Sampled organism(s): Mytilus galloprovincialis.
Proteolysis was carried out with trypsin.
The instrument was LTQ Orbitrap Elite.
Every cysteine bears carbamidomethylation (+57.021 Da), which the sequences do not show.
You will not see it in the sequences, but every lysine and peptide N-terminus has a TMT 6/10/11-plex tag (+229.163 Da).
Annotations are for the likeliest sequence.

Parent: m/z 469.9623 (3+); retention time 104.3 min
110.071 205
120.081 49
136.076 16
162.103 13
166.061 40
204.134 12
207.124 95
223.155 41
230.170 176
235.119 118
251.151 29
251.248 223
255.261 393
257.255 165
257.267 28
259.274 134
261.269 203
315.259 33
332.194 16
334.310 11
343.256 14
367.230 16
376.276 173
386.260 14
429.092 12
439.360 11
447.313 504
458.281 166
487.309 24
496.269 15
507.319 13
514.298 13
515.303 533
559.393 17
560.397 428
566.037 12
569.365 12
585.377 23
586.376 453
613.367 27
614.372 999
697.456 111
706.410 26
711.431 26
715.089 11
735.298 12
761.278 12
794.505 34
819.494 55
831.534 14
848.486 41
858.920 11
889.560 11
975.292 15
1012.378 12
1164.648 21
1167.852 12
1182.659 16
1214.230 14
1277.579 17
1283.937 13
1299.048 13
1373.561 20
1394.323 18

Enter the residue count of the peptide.
It has 9 residues.

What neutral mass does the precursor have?
1406.865 Da, which is the difference m/z − 1.00728 multiplied by 3.

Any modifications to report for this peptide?
No reportable modification.

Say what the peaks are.
110.071 = imm H | 207.124 = int(PH-CO) | 223.155 = int(HL-CO) | 230.170 = intact tag | 235.119 = int(PH) | 251.151 = int(HL) | 315.259 = a1 | 343.256 = b1 | 376.276 = y1 | 447.313 = y2 | 458.281 = b2 | 487.309 = a3 | 515.303 = b3 | 560.397 = y3 | 586.376 = a4 | 614.372 = b4 | 697.456 = y4 | 711.431 = b5 | 794.505 = y5 | 848.486 = b6

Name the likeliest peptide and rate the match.
LDGVPHLAK [high]

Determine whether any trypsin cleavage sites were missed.
Zero.

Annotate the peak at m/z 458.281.
m/z 458.281 corresponds to b2, i.e. the first 2 residues (LD), charge 1+.

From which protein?
FAD-binding PCMH-type domain-containing protein (MGAL_10B057508, A0A8B6GWY0), residues 686 to 694; it is shared, with other genes numbering 2.